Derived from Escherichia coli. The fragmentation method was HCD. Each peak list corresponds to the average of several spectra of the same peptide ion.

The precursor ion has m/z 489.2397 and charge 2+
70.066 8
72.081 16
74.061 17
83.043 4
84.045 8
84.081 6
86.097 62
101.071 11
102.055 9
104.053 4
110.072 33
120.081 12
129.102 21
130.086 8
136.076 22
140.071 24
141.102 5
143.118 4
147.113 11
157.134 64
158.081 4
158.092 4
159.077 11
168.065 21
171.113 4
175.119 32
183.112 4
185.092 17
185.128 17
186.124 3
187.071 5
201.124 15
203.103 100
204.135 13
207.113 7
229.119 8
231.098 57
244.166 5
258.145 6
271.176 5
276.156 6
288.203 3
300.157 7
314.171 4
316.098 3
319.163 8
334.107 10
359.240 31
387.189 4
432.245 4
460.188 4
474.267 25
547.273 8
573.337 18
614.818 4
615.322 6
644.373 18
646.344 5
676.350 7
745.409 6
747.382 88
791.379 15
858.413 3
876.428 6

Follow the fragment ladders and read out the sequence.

Taking the precursor at m/z 489.2397 with its charge of 2+, we get a neutral mass of 976.465 Da.

y series, reading in from the C-terminus, initial value water plus a proton (19.018):
y1 175.119: +156.101 = R
y2 288.203: +113.084 = L/I
y3 359.240: +71.037 = A
y4 474.267: +115.027 = D
y5 573.337: +99.070 = V
y6 644.373: +71.036 = A
y7 747.382: +103.009 = C
y8 876.428: +129.046 = E
Subtracting the last y ion from MH+: 101.04 = T

b series read N-terminus first; origin at a proton (1.007):
b2 231.098: +230.091 = tentatively E + T, or M + V, order unknown
b3 334.107: +103.009 = C

The matching peptide is TECAVDAIR; 976.465 Da is its calculated mass. Note that the steps do not separate L from I.

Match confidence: 99%
Fragment annotation: 203.103 [a(2)]; 747.382 [y(7)]; 157.134 [internal AI-CO]; 86.097 [Imm-L/I]; 231.098 [b(2)]; 175.119 [y(1)]; 359.240 [y(3)]; 474.267 [y(4)]; 573.337 [y(5)]; 644.373 [y(6)]; 74.061 [a(1)]; 185.128 [internal AI]; 72.081 [Imm-V]; 159.077 [internal DA-CO]; 334.107 [b(3)]; 102.055 [Imm-E]; 84.045 [Imm-E-H2O]; 300.157 [internal DAI]; 876.428 [y(8)]; 271.176 [y(2)-NH3]; 187.071 [internal DA]; 158.092 [y(1)-NH3]; 143.118 [internal AV-CO]; 171.113 [internal AV]; 288.203 [y(2)]; 858.413 [y(8)-H2O]; 316.098 [b(3)-H2O]